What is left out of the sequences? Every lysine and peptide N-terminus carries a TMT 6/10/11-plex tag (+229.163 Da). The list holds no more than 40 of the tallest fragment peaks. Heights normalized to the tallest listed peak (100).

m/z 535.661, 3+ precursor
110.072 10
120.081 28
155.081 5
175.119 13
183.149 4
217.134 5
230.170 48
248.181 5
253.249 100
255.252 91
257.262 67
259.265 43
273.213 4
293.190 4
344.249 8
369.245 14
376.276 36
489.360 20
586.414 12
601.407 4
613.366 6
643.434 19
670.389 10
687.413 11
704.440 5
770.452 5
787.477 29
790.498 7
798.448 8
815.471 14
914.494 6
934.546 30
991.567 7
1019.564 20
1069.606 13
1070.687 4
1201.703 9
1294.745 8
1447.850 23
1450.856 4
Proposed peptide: RPFGQFGPLK, probability 0.99
Protein: Serine/arginine-rich SC35-like splicing factor scl30a (KIW84_053017, A0A9D4WRN2); Order not shown by the fragments: R1-G4
Interpreted peaks:
ion	m/z
Imm-F	120.081
whole tag	230.170
y(1)	376.276
y(2)	489.360
y(3)	586.414
b(3)-NH3	613.366
y(4)	643.434
b(4)-NH3	670.389
b(4)	687.413
a(5)	787.477
y(5)	790.498
b(5)-NH3	798.448
b(5)	815.471
a(7)	991.567
b(7)	1019.564

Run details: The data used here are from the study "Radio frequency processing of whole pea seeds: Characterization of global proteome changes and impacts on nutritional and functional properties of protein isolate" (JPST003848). Source species: Lathyrus oleraceus subsp. oleraceus. Experimental condition: material: seed protein isolate. Proteins were cut into peptides with trypsin. Mass spectrometer used: Q Exactive.